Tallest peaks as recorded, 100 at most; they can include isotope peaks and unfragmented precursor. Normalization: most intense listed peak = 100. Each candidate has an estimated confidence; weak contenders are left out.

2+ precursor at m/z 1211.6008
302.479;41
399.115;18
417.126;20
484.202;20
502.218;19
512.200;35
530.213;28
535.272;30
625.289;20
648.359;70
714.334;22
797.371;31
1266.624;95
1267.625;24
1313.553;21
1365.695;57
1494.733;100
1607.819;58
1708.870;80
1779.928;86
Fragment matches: y5 = 535.27 | y6 = 648.36 | y12 = 1266.62 | y13 = 1365.70 | y14 = 1494.73 | y15 = 1607.82 | y16 = 1708.87 | y17 = 1779.93 | b4 = 417.13 | b5 = 530.21 | b7 = 714.33 | b4-18 = 399.12 | b5-18 = 512.20 | b6-18 = 625.29 | b8-18 = 797.37 | a5 = 502.22 | y12 M+1 = 1267.63
Possible sequences: {"EGDDLLATLEVSMTDAILGTETK": "good, 90%"}
Formula: C102H172N24O41S; Matched intensity: 91%; Backbone bonds with an ion: 10 of 22; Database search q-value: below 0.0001; Neutral mass: 2421.187 Da; Order taken from the database: E1-D4, S12-I17, G19-K23

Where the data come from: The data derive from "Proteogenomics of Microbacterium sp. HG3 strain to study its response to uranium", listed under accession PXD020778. The sample derives from Microbacterium sp. Conditions of this sample: strain: HG3. enzyme=trypsin. Measured on Q Exactive HF.